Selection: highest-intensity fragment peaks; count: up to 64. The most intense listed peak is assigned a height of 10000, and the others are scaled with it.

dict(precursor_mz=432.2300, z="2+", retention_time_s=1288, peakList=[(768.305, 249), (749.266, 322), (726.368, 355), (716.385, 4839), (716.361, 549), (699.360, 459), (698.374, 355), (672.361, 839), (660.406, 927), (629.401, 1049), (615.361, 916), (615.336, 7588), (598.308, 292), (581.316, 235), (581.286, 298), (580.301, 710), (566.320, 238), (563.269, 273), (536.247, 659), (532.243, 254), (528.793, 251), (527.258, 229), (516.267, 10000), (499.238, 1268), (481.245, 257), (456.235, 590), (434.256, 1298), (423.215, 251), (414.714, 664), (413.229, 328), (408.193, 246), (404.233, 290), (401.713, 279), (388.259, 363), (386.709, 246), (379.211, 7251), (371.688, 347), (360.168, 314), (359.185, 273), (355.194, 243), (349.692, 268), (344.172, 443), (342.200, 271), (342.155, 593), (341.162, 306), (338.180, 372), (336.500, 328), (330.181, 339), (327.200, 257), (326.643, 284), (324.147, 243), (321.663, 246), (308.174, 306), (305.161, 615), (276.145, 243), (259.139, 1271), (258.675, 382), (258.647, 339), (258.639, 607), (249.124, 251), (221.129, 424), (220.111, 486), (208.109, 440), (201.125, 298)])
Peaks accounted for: [(379.211, "y3 +GFR"), (516.267, "y4 +H"), (258.639, "y4(2+)"), (615.336, "y5 +V"), (308.174, "y5(2+)"), (716.385, "y6 +T"), (249.124, "b2 +FT"), (305.161, "y2-17"), (499.238, "y4-17"), (598.308, "y5-17"), (698.374, "y6-18"), (699.360, "y6-17"), (349.692, "y6-18(2+)"), (330.181, "b3-18"), (221.129, "a2"), (201.125, "int(TV)"), (342.155, "int(HGF)")]
Plausible peptides:
1. FTVHGFR 90%
Chemical formula: C41H58N12O9; Error: +0.6 ppm; Share of listed intensity explained: 64%; Bonds covered: 4 of 6; Residues whose order the peaks leave open: G5-R7

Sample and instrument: The sample was taken from Adineta vaga. The sample: material: whole animal soluble protein extract. Digestion of the proteins employed trypsin. The spectra were recorded on timsTOF Pro.